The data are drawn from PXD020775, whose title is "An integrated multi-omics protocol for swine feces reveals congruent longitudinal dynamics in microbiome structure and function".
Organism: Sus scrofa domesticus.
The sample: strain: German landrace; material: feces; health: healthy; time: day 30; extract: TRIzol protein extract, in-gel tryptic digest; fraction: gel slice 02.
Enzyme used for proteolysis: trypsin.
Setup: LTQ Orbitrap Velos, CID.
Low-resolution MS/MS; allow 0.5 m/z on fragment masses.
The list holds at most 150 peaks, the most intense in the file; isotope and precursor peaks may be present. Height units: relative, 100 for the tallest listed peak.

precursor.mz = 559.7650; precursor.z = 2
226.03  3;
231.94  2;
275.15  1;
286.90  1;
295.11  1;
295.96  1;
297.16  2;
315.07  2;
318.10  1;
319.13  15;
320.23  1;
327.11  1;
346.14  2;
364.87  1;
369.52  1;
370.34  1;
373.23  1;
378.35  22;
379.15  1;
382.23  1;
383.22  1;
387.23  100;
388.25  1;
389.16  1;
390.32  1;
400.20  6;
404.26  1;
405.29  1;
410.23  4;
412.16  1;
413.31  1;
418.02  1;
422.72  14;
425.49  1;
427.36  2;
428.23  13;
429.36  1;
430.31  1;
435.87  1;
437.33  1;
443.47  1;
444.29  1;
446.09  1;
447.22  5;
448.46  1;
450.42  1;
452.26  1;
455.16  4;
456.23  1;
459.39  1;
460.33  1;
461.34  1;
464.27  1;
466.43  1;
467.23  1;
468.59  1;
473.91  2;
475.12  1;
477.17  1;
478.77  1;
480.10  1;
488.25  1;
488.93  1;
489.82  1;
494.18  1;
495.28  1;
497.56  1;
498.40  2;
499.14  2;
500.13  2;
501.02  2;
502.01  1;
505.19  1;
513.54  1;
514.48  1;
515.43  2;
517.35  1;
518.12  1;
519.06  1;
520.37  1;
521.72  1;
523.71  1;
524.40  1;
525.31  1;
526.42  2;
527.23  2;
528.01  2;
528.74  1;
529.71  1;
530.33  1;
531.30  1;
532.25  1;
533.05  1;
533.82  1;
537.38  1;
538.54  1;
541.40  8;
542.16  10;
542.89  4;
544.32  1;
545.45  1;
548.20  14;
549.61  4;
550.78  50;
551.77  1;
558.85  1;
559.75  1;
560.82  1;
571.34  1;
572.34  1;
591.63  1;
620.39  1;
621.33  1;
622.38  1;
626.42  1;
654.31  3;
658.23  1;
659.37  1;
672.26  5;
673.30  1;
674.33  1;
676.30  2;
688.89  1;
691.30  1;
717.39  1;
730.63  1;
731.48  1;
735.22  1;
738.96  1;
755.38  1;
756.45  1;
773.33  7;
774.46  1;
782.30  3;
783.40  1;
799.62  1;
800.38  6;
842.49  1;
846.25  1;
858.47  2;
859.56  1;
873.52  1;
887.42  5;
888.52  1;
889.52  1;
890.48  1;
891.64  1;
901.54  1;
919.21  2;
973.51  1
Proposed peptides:
  (-17.03)-QYAPQTQSGR 0.99
Bond coverage: 7 of 9; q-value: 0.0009; Neutral mass: 1117.515 Da; Order taken from the database: Q1-Y2, G9-R10
Annotated peaks:
* 319.13 = y3
* 378.35 = y7-18(2+)
* 387.23 = y7(2+)
* 422.72 = y8(2+)
* 447.22 = y4
* 548.20 = y5
* 550.78 = p-18(2+)
* 654.31 = b6-18
* 672.26 = b6
* 673.30 = b6 iso1
* 676.30 = y6
* 773.33 = y7
* 774.46 = y7 iso1
* 782.30 = b7-18
* 783.40 = b7-18 iso1
* 800.38 = b7
* 887.42 = b8
* 888.52 = b8 iso1